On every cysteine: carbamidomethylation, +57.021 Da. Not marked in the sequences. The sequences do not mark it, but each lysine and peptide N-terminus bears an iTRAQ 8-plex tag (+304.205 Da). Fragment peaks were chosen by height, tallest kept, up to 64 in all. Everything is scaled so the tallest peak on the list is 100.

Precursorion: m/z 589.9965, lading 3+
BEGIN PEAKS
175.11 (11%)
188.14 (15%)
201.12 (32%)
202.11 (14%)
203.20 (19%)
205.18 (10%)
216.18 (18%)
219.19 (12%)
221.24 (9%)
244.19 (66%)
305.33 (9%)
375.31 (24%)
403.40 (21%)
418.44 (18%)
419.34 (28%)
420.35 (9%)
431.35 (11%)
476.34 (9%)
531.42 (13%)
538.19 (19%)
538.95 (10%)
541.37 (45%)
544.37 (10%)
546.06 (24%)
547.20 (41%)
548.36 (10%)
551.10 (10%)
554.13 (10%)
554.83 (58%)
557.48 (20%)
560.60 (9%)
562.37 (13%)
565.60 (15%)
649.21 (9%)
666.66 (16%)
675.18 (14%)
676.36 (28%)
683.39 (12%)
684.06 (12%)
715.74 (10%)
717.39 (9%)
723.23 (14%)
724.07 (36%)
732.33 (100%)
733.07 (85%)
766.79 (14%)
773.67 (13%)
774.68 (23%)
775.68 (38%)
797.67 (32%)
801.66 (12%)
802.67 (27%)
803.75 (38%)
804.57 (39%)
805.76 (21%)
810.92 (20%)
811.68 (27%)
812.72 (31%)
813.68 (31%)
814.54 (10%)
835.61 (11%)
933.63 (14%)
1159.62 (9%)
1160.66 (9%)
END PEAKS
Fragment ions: y1 at 175.11 | y3 at 403.40 | y4++ at 418.44 | b1 at 419.34 | b1 iso1 at 420.35 | y6++ or b2 at 547.20 | b3 at 676.36 | b6++ at 683.39 | b7-H2O++ at 724.07 | b7++ at 733.07 | b8++ at 797.67 | b4 at 804.57 | b4 iso1 at 805.76 | y4 at 835.61 | b5 at 933.63
ID: NQEQEKVER
Probability correct: 0.99
Explained intensity: 29%
Bonds covered: 7 of 8
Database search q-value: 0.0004
Stretches of unproven order: Q2-E3

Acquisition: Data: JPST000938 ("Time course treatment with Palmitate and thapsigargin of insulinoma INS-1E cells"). Derived from Rattus rattus. Protease for the digest: trypsin. Measured on LTQ Orbitrap Velos (CID). Expect fragment mass errors of up to 0.5 m/z.